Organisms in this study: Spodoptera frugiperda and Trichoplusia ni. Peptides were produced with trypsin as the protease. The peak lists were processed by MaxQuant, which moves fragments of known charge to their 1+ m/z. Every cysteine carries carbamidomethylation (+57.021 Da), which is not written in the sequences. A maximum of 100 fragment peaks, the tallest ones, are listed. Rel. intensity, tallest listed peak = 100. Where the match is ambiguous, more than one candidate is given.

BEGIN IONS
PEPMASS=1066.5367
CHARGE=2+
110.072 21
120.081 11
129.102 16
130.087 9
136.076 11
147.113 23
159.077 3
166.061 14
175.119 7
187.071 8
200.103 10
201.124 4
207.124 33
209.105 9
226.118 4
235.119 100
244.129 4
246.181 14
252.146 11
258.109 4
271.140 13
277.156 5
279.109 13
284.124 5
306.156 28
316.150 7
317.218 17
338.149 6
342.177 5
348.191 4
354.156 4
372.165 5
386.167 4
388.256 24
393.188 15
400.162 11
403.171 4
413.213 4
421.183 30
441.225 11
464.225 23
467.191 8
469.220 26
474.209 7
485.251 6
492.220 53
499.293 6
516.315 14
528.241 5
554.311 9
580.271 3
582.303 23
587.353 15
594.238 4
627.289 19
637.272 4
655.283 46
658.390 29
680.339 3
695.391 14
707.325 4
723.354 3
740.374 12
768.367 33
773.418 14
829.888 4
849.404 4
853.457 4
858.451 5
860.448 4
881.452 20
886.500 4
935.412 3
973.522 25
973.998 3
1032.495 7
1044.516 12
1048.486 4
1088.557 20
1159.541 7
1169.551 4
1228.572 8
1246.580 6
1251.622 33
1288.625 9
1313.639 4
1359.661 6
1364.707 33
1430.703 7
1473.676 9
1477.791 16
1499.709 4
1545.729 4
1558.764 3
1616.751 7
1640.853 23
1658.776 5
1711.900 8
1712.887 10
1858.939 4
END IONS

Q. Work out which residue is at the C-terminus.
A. Lysine, written K.

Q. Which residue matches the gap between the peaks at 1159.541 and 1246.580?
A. Spacing 87.039 -> serine (S), residue mass 87.032.

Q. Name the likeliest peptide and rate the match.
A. GEPHAYILYDSIDAAQAAVK
Est. probability: 99%

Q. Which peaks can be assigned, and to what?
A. 147.113 is y1; 246.181 is y2; 317.218 is y3; 388.256 is y4; 516.315 is y5; 587.353 is y6; 658.390 is y7; 773.418 is y8; 886.500 is y9; 973.522 is y10; 1088.557 is y11; 1251.622 is y12; 1364.707 is y13; 1477.791 is y14; 1640.853 is y15; 1711.900 is y16; 187.071 is b2; 284.124 is b3; 421.183 is b4; 492.220 is b5; 655.283 is b6; 768.367 is b7; 881.452 is b8; 1044.516 is b9; 1159.541 is b10; 580.271 is b10^2+; 1246.580 is b11; 1359.661 is b12; 680.339 is b12^2+; 1545.729 is b14; 1616.751 is b15; 129.102 is y1-18; 130.087 is y1-17; 499.293 is y5-17; 403.171 is b4-18; 474.209 is b5-18; 637.272 is b6-18; 1228.572 is b11-18; 159.077 is a2; 393.188 is a4; 464.225 is a5; 627.289 is a6; 740.374 is a7; 853.457 is a8; 200.103 is int AQ; 201.124 is int SI; 207.124 is int PH-28; 209.105 is int HA; 235.119 is int PH; 258.109 is int DAA; 271.140 is int AAQ; 277.156 is int YI; 306.156 is int PHA; 316.150 is int DSI; 342.177 is int AAQA; 348.191 is int AYI; 372.165 is int HAY; 386.167 is int DAAQ; 469.220 is int PHAY; 485.251 is int HAYI; 582.303 is int PHAYI; 695.391 is int PHAYIL; 110.072 is imm H; 136.076 is imm Y; 1712.887 is y16 M+1

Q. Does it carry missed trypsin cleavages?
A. No missed sites.

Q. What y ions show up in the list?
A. y1, y2, y3, y4, y5, y6, y7, y8, y9, y10, y11, y12, y13, y14, y15 and y16.

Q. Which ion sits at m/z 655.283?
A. The ion b6 gives the peak at m/z 655.283; it corresponds to the first 6 residues (GEPHAY), charge 1+.